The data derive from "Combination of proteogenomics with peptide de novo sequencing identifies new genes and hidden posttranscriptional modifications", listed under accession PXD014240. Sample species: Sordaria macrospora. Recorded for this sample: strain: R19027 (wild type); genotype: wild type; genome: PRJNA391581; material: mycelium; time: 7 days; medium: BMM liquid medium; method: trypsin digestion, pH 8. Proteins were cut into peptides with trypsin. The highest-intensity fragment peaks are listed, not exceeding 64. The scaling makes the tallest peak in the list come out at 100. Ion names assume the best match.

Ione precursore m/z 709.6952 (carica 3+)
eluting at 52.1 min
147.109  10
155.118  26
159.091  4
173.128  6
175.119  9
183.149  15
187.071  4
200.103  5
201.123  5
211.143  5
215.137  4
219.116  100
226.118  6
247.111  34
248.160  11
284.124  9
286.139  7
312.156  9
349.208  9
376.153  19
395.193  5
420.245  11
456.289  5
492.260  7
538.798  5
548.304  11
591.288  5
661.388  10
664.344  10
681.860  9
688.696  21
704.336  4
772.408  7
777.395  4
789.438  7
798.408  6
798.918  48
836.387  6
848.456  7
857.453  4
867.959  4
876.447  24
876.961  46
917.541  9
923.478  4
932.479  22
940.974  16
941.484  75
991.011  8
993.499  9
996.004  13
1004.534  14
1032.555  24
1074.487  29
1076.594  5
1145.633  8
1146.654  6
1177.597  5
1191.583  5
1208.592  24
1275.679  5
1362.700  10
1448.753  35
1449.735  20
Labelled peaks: 187.071 = int EG; 200.103 = int QA; 219.116 = a2; 247.111 = b2; 248.160 = y2; 286.139 = int VEG; 312.156 = b3-CH4SO; 349.208 = y3; 376.153 = b3; 420.245 = y4; 548.304 = y5; 661.388 = y6; 772.408 = y7-NH3; 789.438 = y7; 798.408 = y14^2+; 867.959 = y16-NH3^2+; 876.447 = y16^2+; 917.541 = y8; 932.479 = y17-NH3^2+; 940.974 = y17^2+; 1032.555 = y9; 1145.633 = y10; 1448.753 = y13
Likeliest peptide: M[Oxidation]VEGVFSSEIDKQIQATTK
Conf.: high, 99%
Alternatives: none in contention
Modified residues: oxidation on M1; Theoretical neutral mass: 2126.0565 Da; Precursor mass error: +3.4 ppm; Matched intensity: 43%; Bonds covered: 13 of 18; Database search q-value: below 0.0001; Measured neutral mass: 2126.064 Da